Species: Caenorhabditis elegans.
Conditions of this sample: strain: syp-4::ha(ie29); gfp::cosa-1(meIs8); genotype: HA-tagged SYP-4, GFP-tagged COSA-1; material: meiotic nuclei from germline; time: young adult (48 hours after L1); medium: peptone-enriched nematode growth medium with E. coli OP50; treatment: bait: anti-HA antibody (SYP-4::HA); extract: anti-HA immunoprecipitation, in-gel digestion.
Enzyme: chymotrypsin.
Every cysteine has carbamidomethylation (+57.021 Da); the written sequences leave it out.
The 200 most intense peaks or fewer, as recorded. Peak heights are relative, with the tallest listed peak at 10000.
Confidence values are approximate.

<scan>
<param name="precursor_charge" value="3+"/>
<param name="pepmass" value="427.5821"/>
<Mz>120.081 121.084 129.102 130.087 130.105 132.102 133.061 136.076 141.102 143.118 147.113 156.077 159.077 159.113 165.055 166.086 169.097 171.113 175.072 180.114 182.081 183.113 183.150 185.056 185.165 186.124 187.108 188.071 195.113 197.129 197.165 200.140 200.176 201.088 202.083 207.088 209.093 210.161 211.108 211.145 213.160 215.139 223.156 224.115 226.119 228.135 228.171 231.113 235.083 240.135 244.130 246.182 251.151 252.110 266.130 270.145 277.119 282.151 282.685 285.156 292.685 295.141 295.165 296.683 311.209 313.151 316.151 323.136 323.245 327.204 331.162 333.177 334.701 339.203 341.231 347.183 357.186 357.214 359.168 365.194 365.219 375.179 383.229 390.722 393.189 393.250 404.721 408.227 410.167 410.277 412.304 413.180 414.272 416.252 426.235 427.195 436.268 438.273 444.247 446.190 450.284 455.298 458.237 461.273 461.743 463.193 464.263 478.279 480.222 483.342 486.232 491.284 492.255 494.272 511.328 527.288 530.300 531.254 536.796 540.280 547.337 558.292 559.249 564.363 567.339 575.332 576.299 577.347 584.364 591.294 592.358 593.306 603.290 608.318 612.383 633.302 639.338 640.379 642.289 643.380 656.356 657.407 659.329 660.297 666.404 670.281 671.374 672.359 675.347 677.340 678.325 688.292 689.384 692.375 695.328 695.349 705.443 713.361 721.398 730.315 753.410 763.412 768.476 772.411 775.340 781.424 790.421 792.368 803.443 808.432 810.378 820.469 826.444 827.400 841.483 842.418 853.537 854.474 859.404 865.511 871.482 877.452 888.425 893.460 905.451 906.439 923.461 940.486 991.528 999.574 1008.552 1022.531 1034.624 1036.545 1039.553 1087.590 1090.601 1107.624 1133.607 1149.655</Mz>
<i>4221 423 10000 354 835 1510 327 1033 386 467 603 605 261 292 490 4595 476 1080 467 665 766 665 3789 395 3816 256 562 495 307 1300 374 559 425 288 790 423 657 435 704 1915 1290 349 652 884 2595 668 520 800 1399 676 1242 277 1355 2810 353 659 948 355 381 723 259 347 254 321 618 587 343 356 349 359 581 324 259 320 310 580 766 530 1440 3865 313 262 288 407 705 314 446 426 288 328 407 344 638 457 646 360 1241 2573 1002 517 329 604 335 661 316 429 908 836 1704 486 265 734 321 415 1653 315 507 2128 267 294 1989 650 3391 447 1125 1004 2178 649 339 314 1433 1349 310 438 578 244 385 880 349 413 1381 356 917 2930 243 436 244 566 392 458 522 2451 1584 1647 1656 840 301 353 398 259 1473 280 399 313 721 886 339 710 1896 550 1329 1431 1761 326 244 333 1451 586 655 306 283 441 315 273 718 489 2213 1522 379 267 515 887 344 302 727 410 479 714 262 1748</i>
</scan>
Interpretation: KVINHLDKSNL (firm, 99%)
Mods: none; Elemental formula: C56H97N17O17; Theoretical neutral mass: 1279.7248 Da; Precursor mass error: -0.3 ppm; Cleavages seen: 8 of 10; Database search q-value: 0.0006; Protein match: Prostaglandin E synthase 2 (pges-2, Q21925); Location: 54-64; Organism: Caenorhabditis elegans; Cleavage: one end was not made by the enzyme
Explained peaks: y1 132.10 | a2 200.18 | b2-18 210.16 | b2-17 211.15 | y2-18 228.14 | b2 228.17 | b5^2 296.68 | internal DKS-18 313.15 | y3-17 316.15 | b3-18 323.25 | internal VIN 327.20 | internal DKS 331.16 | y3 333.18 | internal LDK 357.21 | internal INH 365.19 | y7-18^2 404.72 | b4-17 438.27 | y4-17 444.25 | b4 455.30 | y4 461.27 | y8-18^2 461.74 | internal VINH 464.26 | internal INHL 478.28 | internal NHLD 480.22 | internal HLDK 494.27 | y9^2 527.29 | y5-18 558.29 | a5 564.36 | y5 576.30 | b5 592.36 | y6-18 671.37 | y6-17 672.36 | y6 689.38 | b6 705.44 | b7-17 803.44 | y7-18 808.43 | b7 820.47 | y7 826.44 | y8-17 923.46 | y8 940.49 | y9-17 1036.55